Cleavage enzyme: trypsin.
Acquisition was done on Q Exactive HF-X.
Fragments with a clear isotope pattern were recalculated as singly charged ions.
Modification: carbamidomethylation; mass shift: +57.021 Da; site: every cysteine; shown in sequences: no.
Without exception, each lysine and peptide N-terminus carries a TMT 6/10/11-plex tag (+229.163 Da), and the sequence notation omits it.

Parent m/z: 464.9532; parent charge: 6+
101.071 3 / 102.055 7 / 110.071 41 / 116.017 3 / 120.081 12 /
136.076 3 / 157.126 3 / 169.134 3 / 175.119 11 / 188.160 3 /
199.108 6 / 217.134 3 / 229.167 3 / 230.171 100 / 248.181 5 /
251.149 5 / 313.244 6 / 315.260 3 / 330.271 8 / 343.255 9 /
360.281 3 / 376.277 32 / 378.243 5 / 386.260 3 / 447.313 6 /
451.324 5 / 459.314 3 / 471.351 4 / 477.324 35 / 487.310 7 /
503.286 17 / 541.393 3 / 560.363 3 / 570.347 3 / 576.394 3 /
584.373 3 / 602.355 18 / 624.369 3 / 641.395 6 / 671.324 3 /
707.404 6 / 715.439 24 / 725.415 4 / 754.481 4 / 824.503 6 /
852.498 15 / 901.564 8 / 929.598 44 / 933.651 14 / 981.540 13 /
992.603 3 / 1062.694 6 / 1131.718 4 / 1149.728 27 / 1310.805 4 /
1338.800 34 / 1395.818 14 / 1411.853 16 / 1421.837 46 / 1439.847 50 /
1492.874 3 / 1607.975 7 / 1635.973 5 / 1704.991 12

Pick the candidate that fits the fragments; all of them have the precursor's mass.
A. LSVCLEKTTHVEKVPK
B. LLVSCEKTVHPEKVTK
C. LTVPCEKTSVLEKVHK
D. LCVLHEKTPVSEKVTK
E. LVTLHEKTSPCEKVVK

D.

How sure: near certain, 99%
Identified fragments: immonium E (102.06) | immonium H (110.07) | internal TP (199.11) | intact tag (230.17) | internal LH (251.15) | a1 (315.26) | b1 (343.26) | y1 (376.28) | y2-H2O (459.31) | y2 (477.32) | internal EK (487.31) | b2 (503.29) | y3 (576.39) | b3 (602.36) | internal HEK (624.37) | b4 (715.44) | internal HEKT (725.42) | a5 (824.50) | b5 (852.50) | y4 (933.65) | b6 (981.54) | y5 (1062.69) | y6-H2O (1131.72) | y6 (1149.73) | a7 (1310.81) | b7 (1338.80) | a8 (1411.85) | b8-H2O (1421.84) | b8 (1439.85) | a10 (1607.98) | b10 (1635.97) | b11-H2O (1704.99)